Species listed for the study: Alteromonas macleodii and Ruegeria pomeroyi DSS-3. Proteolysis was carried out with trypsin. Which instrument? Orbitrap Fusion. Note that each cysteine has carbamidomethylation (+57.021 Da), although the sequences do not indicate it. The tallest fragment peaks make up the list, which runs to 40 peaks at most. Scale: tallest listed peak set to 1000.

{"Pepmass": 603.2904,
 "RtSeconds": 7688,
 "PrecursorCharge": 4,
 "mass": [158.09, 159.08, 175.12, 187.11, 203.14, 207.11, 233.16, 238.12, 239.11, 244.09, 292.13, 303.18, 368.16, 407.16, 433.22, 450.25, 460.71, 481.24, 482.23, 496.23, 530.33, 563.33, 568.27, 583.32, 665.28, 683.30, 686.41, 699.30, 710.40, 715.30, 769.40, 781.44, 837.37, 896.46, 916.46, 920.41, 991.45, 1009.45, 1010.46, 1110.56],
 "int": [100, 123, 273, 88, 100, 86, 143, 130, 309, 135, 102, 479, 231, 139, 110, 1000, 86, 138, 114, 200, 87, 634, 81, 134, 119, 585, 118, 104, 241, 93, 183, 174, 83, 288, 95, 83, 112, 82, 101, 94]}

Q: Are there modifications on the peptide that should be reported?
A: Nope.

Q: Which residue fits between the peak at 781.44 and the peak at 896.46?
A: They sit 115.02 apart, and that matches aspartate (D) (residue mass 115.03).

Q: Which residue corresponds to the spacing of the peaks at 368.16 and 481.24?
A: A gap of 113.08 fits leucine or isoleucine (L/I), residue mass 113.08.

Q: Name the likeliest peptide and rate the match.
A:
#1 THELSDPGTAYQDVDAFLFGAR 0.99

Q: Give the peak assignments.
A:
y4: 450.25
y5: 563.33
b6: 683.30
y3: 303.18
b2: 239.11
y8: 896.46
y1: 175.12
y6: 710.40
b3: 368.16
b10-18^2: 496.23
y7: 781.44
internal YQD: 407.16
b4: 481.24
internal QD: 244.09
internal GT: 159.08
b6-18: 665.28
b10-18: 991.45
y4-17: 433.22
b13-18^2: 699.30
internal YQ: 292.13
b10+i: 1010.46
y1-17: 158.09
y10: 1110.56
b9-18^2: 460.71
b8: 837.37
b9-18: 920.41
b10: 1009.45
b5: 568.27